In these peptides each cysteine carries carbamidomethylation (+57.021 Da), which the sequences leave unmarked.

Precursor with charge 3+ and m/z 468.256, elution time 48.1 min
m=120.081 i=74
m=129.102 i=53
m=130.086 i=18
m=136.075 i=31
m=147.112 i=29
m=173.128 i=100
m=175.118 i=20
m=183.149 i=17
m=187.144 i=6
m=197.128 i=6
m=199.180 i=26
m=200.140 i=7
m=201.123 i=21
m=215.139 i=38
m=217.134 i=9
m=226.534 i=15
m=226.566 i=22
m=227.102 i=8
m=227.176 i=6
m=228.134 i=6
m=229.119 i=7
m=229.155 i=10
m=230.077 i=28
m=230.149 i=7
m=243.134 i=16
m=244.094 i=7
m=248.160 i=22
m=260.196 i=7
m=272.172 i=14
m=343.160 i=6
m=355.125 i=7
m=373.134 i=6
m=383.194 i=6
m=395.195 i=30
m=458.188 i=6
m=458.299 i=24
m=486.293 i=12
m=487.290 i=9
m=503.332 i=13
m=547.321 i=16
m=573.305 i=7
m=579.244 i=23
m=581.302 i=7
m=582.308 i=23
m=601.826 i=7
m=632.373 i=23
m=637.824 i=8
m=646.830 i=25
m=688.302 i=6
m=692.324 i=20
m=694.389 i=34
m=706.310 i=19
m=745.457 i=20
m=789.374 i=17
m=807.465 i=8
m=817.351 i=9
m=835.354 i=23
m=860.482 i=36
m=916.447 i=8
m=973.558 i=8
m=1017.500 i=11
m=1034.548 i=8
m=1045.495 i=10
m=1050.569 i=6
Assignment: TVDNLDIESLKR
Reliability: 0.99
Molecular formula: C59H103N17O22; Intensity explained: 24%; Bonds covered: 7 of 11; Protein match: Radical SAM-linked protein (Ferpe_0329, H9UAC7); Residues: 70-81; Species: Fervidobacterium pennivorans; Observed mass: 1401.746 Da
Matched peaks: a2 at 173.128 | y1 at 175.118 | y3-NH3^2 at 200.140 | b2 at 201.123 | internal DNL at 343.160 | internal DNLD at 458.188 | y8^2 at 487.290 | y4 at 503.332 | y10^2 at 601.826 | y5 at 632.373 | y6 at 745.457 | y7 at 860.482 | y8 at 973.558

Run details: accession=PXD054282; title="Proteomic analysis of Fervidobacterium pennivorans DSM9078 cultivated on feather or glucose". Material from Fervidobacterium pennivorans DSM 9078 was analysed. Digestion protease: trypsin. The instrument was Orbitrap Exploris 480.